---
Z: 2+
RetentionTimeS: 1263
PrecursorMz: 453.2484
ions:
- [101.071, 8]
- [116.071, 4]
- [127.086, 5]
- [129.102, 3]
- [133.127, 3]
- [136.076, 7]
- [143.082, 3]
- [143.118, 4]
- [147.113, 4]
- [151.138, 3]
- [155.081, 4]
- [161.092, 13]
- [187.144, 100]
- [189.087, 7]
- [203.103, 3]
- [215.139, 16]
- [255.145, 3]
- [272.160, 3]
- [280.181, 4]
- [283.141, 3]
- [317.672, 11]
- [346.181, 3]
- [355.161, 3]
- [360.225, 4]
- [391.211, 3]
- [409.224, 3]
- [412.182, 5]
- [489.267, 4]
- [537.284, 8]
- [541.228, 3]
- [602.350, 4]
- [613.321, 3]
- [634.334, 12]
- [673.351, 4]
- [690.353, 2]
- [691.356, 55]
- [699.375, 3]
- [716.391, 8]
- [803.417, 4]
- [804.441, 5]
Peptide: TLGPGAEEK[+4.0251] (prob. 99%)
Share of listed intensity explained: 72% | Bonds covered: 7 of 8 | Protein's organism: Homo sapiens | Precursor neutral mass: 904.482 Da
Assigned peaks:
| m/z | ion |
|---|---|
| 127.086 | int(GP-CO) |
| 133.127 | y1-H2O |
| 151.138 | y1 |
| 155.081 | int(GP) |
| 187.144 | a2 |
| 215.139 | b2 |
| 272.160 | b3 |
| 280.181 | y2 |
| 283.141 | int(GPGA) |
| 317.672 | y6^2 |
| 346.181 | y7^2 |
| 355.161 | int(PGAE) |
| 391.211 | y3-H2O |
| 409.224 | y3 |
| 537.284 | y5 |
| 634.334 | y6 |
| 673.351 | y7-H2O |
| 691.356 | y7 |
| 804.441 | y8 |

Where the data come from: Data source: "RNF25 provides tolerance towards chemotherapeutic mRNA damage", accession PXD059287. Organism of origin: Homo sapiens. Sample conditions: strain: HAP1; material: cells; dose: 5 µM; time: 4 hours; extract: diGly (ubiquitin remnant) peptide enrichment. Proteins were subjected to digestion with trypsin. Instrument = Q Exactive Plus; fragmentation = HCD.